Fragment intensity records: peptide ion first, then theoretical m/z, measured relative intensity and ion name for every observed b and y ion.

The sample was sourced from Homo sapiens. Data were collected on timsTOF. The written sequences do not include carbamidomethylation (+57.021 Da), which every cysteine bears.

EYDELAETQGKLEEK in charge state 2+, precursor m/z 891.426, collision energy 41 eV
[405.198, 28] (y3)
[408.140, 41] (b3)
[518.282, 38] (y4)
[537.183, 100] (b4)
[646.377, 47] (y5)
[650.267, 17] (b5)
[703.398, 22] (y6)
[721.304, 17] (b6)
[850.346, 18] (b7)
[932.505, 13] (y8)
[1061.547, 21] (y9)
[1132.584, 58] (y10)
[1245.668, 30] (y11)
[1374.711, 47] (y12)

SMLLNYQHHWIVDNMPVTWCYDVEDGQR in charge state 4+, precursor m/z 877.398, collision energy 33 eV
[303.178, 23] (y2)
[360.199, 25] (y3)
[475.226, 40] (y4)
[491.217, 49] (y8^2)
[571.233, 37] (y9^2)
[604.269, 100] (y5)
[664.272, 43] (y10^2)
[703.337, 25] (y6)
[712.351, 20] (b11^2)
[714.796, 42] (y11^2)
[722.354, 57] (b6)
[812.857, 42] (y13^2)
[818.364, 62] (y7)
[819.398, 41] (b13^2)
[876.420, 26] (b14^2)
[941.940, 62] (b15^2)
[981.427, 83] (y8)
[987.472, 34] (b8)
[990.466, 26] (b16^2)
[1040.001, 34] (b17^2)
[1090.524, 42] (b18^2)
[1141.458, 31] (y9)
[1183.564, 38] (b19^2)
[1263.579, 22] (b20^2)
[1327.537, 34] (y10)
[1428.585, 22] (y11)
[1452.159, 16] (b23^2)

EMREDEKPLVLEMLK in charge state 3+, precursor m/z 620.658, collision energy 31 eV
[391.237, 38] (y3)
[459.703, 47] (b7^2)
[471.788, 100] (y8^2)
[508.229, 54] (b8^2)
[520.280, 42] (y4)
[535.836, 44] (y9^2)
[564.771, 43] (b9^2)
[600.357, 28] (y10^2)
[633.364, 40] (y5)
[661.261, 34] (b5)
[732.432, 34] (y6)
[735.369, 32] (b12^2)
[790.304, 67] (b6)
[800.889, 79] (b13^2)
[845.516, 19] (y7)
[857.431, 26] (b14^2)
[865.963, 67] (y14^2)
[918.399, 46] (b7)
[942.569, 42] (y8)

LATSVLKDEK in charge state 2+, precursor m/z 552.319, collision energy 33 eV
[276.155, 56] (y2)
[286.176, 24] (b3)
[373.208, 28] (b4)
[391.182, 83] (y3)
[472.277, 41] (b5)
[519.277, 100] (y4)
[585.361, 32] (b6)
[632.361, 50] (y5)
[713.456, 17] (b7)
[731.430, 80] (y6)
[818.462, 40] (y7)
[828.483, 32] (b8)
[919.509, 96] (y8)
[957.525, 32] (b9)
[990.547, 55] (y9)

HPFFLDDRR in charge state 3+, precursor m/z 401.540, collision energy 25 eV
[331.220, 34] (y2)
[382.187, 23] (b3)
[411.217, 29] (y6^2)
[446.247, 8] (y3)
[484.751, 28] (y7^2)
[533.277, 100] (y8^2)
[561.274, 15] (y4)
[642.340, 11] (b5)
[674.358, 28] (y5)
[757.367, 25] (b6)
[821.426, 13] (y6)
[968.495, 6] (y7)

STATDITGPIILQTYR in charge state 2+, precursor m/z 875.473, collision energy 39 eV
[260.124, 5] (b3)
[338.182, 12] (y2)
[361.172, 11] (b4)
[439.230, 10] (y3)
[476.199, 70] (b5)
[567.289, 27] (y4)
[589.283, 70] (b6)
[680.373, 55] (y5)
[690.330, 27] (b7)
[747.352, 23] (b8)
[793.457, 30] (y6)
[844.405, 2] (b9)
[906.541, 4] (y7)
[957.489, 4] (b10)
[1003.594, 70] (y8)
[1060.615, 94] (y9)
[1070.573, 6] (b11)
[1161.663, 100] (y10)
[1183.657, 6] (b12)
[1274.747, 15] (y11)
[1311.715, 6] (b13)
[1389.774, 4] (y12)
[1412.763, 1] (b14)
[1490.821, 6] (y13)
[1561.858, 3] (y14)

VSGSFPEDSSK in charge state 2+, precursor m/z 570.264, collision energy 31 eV
[234.145, 38] (y2)
[321.177, 36] (y3)
[331.161, 12] (b4)
[436.204, 45] (y4)
[478.230, 20] (b5)
[565.246, 26] (y5)
[662.299, 100] (y6)
[809.368, 39] (y7)
[819.352, 33] (b8)
[896.400, 18] (y8)
[953.421, 30] (y9)
[1040.453, 53] (y10)

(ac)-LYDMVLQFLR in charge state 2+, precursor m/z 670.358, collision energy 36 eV
[434.192, 39] (b3)
[563.330, 61] (y4)
[664.301, 36] (b5)
[676.414, 37] (y5)
[775.482, 46] (y6)
[906.523, 47] (y7)
[1021.550, 100] (y8)
[1184.613, 50] (y9)

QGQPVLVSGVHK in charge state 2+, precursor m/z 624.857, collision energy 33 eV
[284.172, 69] (y2)
[314.146, 51] (b3)
[440.262, 54] (y4)
[510.267, 44] (b5)
[527.294, 78] (y5)
[626.362, 100] (y6)
[739.446, 70] (y7)
[838.515, 34] (y8)
[935.567, 90] (y9)
[1063.626, 63] (y10)
[1120.647, 39] (y11)

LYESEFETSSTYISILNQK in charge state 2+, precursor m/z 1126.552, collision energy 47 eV
[275.171, 65] (y2)
[389.214, 78] (y3)
[406.197, 51] (b3)
[493.229, 84] (b4)
[502.298, 90] (y4)
[615.382, 50] (y5)
[622.272, 89] (b5)
[702.414, 100] (y6)
[769.340, 30] (b6)
[815.499, 31] (y7)
[898.383, 56] (b7)
[978.562, 28] (y8)
[999.431, 41] (b8)
[1079.609, 29] (y9)
[1086.463, 27] (b9)
[1166.642, 31] (y10)
[1253.674, 28] (y11)
[1437.606, 56] (b12)

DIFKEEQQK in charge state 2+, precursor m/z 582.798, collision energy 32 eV
[229.118, 33] (b2)
[275.171, 39] (y2)
[403.230, 73] (y3)
[532.273, 36] (y4)
[633.324, 46] (b5)
[661.315, 84] (y5)
[762.367, 55] (b6)
[789.410, 100] (y6)
[890.425, 57] (b7)
[936.479, 41] (y7)
[1018.484, 21] (b8)

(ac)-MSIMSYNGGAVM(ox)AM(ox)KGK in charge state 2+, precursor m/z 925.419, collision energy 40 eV
[479.265, 64] (y4)
[697.337, 76] (y6)
[755.310, 39] (b6)
[796.406, 100] (y7)
[869.353, 69] (b7)
[924.464, 44] (y9)
[926.375, 51] (b8)
[983.396, 36] (b9)
[1054.433, 56] (b10)

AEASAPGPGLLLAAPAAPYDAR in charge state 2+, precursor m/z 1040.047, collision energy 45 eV
[430.193, 96] (b5)
[584.267, 100] (b7)
[621.299, 83] (y5)
[692.336, 26] (y6)
[738.342, 73] (b9)
[851.426, 44] (b10)
[860.426, 90] (y8)
[931.463, 67] (y9)
[964.510, 64] (b11)
[1002.500, 38] (y10)
[1077.594, 60] (b12)
[1115.584, 89] (y11)
[1148.631, 91] (b13)
[1219.668, 42] (b14)
[1458.795, 38] (b17)
[1649.901, 29] (y17)

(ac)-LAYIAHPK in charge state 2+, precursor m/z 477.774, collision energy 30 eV
[381.224, 67] (y3)
[390.202, 54] (b3)
[452.262, 72] (y4)
[503.286, 60] (b4)
[565.346, 59] (y5)
[574.324, 100] (b5)
[728.409, 42] (y6)
[799.446, 61] (y7)